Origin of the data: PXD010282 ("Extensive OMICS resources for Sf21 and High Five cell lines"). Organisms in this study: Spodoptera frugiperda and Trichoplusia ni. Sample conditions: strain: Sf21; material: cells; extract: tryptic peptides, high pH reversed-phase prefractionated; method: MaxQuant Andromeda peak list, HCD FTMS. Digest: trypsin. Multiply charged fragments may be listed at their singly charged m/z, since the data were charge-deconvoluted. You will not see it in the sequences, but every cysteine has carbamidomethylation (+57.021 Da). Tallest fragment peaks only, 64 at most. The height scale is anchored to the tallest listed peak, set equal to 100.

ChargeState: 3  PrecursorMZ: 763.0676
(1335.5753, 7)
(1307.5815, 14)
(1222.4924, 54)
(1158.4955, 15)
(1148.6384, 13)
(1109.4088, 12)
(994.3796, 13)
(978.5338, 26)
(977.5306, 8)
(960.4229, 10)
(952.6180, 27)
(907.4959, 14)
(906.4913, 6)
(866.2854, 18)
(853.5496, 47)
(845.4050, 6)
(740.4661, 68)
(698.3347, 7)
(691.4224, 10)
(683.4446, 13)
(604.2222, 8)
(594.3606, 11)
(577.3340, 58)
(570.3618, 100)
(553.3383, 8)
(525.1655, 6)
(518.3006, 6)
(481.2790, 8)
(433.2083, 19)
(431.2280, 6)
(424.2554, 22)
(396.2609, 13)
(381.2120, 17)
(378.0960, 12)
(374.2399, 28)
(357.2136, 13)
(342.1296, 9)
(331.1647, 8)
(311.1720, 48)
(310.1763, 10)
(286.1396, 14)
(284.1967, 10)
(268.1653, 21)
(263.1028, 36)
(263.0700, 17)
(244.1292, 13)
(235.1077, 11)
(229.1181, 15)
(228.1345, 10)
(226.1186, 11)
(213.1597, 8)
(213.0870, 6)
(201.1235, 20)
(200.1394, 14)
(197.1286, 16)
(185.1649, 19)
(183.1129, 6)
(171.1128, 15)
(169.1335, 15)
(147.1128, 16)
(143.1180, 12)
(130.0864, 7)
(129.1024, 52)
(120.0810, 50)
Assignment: IDKPDEFDM(ox)DIVIGLPVNIK (confidence 99%)
PTMs: oxidation on M9 | Elemental formula: C103H167N23O33S | Calculated monoisotopic mass: 2286.1817 Da | Explained intensity: 75% | Bond coverage: 13 of 19 | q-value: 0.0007 | Observed mass: 2286.181 Da | Order not shown by the fragments: I1-D2, P4-E6, M9-D10, P16-V17, N18-I19
Fragment assignments:
| m/z | ion |
|---|---|
| 120.08 | immonium F |
| 129.10 | y1-H2O+ |
| 130.09 | y1-NH3+ |
| 143.12 | int(IG-CO) |
| 147.11 | y1+ |
| 169.13 | int(PV-CO) |
| 171.11 | int(IG) |
| 185.16 | int(IV-CO) |
| 197.13 | int(PV) |
| 200.14 | int(NI-CO) |
| 201.12 | a2+ |
| 213.09 | int(PD) |
| 213.16 | int(IV) |
| 228.13 | int(NI) |
| 229.12 | b2+ |
| 235.11 | int(FD-CO) |
| 244.13 | int(DK) |
| 263.07 | int(DM(ox)) |
| 263.10 | int(FD) |
| 268.17 | int(GLP) |
| 284.20 | int(IGL) |
| 311.17 | int(PVN) |
| 342.13 | int(PDE) |
| 357.21 | b3+ |
| 374.24 | y3+ |
| 378.10 | int(DM(ox)D) |
| 424.26 | int(LPVN) |
| 525.17 | int(FDM(ox)D) |
| 553.34 | y5-NH3+ |
| 570.36 | y5+ |
| 604.22 | int(PDEFD) |
| 683.44 | y6+ |
| 698.33 | b6+ |
| 740.47 | y7+ |
| 845.41 | b7+ |
| 853.55 | y8+ |
| 952.62 | y9+ |
| 960.42 | b8+ |
| 1158.50 | b10-CH4SO+ |
| 1222.49 | b10+ |
| 1307.58 | a11+ |
| 1335.58 | b11+ |